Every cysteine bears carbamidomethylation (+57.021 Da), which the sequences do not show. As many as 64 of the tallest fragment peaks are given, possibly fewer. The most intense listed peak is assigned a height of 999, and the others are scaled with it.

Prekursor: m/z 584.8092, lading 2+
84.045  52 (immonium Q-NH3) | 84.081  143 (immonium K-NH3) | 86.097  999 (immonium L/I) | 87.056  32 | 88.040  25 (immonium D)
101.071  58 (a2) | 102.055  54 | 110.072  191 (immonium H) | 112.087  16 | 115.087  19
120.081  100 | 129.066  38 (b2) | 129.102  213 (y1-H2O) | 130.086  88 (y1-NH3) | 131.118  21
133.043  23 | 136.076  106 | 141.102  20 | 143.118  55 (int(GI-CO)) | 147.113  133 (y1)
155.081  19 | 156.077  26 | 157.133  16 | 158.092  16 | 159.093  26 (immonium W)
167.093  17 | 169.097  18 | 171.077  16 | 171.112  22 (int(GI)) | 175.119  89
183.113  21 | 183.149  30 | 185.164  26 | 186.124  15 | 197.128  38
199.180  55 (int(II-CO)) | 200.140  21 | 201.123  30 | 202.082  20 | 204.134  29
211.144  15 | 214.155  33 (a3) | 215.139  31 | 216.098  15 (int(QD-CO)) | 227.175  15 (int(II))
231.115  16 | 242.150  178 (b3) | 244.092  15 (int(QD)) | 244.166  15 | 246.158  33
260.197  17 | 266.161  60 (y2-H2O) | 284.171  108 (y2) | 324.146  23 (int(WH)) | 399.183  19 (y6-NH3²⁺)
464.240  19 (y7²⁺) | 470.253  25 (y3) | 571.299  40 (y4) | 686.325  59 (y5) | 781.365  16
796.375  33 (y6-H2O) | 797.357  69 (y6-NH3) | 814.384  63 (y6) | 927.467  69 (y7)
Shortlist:
* AGIIQDTWHK - 99%
Modified residues: none; Molecular formula: C53H81N15O15; Calculated mass: 1167.6037 Da; Precursor mass error: +0.2 ppm; Intensity explained: 75%; Bonds covered: 8 of 9; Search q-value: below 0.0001; Order taken from the database: A1-G2

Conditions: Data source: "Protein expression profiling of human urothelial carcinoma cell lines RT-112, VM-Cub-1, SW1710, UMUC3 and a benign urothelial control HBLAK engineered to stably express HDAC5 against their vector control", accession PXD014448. Material from Homo sapiens was analysed. Recorded for this sample: strain: UM-UC-3; material: cultured cells; genotype: empty vector control; health: urothelial carcinoma; medium: DMEM GlutaMAX with 10% fetal calf serum. The proteins were cleaved with trypsin. The mass spectrometer used was Q Exactive, with HCD as the fragmentation method.